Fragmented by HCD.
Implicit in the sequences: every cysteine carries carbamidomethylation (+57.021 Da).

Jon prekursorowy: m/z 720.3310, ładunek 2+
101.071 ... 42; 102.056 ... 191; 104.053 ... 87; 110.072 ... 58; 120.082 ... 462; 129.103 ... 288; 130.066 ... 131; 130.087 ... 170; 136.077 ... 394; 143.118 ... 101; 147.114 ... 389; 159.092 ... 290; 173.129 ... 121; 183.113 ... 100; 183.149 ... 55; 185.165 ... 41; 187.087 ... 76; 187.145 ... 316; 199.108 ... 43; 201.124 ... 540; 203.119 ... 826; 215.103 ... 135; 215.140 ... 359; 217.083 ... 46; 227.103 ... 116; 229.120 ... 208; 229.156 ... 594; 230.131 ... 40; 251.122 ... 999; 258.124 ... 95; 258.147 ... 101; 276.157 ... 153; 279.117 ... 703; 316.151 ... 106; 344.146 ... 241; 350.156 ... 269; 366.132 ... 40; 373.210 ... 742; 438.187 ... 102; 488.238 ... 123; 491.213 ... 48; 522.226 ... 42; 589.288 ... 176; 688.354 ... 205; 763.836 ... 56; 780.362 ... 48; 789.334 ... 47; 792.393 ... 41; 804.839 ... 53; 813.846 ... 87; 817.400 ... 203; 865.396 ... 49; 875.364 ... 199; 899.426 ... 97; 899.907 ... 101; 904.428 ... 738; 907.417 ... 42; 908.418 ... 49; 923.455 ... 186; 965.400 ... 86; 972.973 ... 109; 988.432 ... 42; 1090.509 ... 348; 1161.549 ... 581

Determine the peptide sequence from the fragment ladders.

Precursor at m/z 720.3310 and 2+, hence neutral mass 1438.647 Da.

Series: y; read from: C-terminus; start: water plus a proton (19.018):
y1 147.114: +128.096 = K
y2 276.157: +129.043 = E
y3 373.210: +97.053 = P
y4 488.238: +115.028 = D
y5 589.288: +101.050 = T
y6 688.354: +99.066 = V
y7 817.400: +129.046 = E
y8 904.428: +87.028 = S
y9 1090.509: +186.081 = W
y10 1161.549: +71.040 = A
How far from the last y ion to MH+? 278.11 = a gap consistent with D + Y, or F + M

b ladder from the N-terminus, baseline proton = 1.007:
b2 279.117: +278.110 = a gap consistent with D + Y, or F + M
b3 350.156: +71.039 = A

These steps get as far as [278.110 Da]AWSEVTDPEK, leaving the gaps open.

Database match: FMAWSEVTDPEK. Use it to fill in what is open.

278.110 = FM (calculated 278.109)
Calculated mass 1438.644 Da; observed 1438.647 Da.

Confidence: almost certain
Peak assignments: Imm-E at 102.056, Imm-M at 104.053, Imm-F at 120.082, y1-H2O at 129.103, y1-NH3 at 130.087, y1 at 147.114, Imm-W at 159.092, internal VT-CO at 173.129, internal VT-H2O at 183.113, internal PE-CO at 199.108, internal VT at 201.124, internal SE at 217.083, internal PE at 227.103, internal EV at 229.120, internal AW-CO at 230.131, a2 at 251.122, internal AW at 258.124, y2-H2O at 258.147, y2 at 276.157, b2 at 279.117, internal SEV at 316.151, b3 at 350.156, y3 at 373.210, y4 at 488.238, y5 at 589.288, y6 at 688.354, y7 at 817.400, y8 at 904.428, y9 at 1090.509, y10 at 1161.549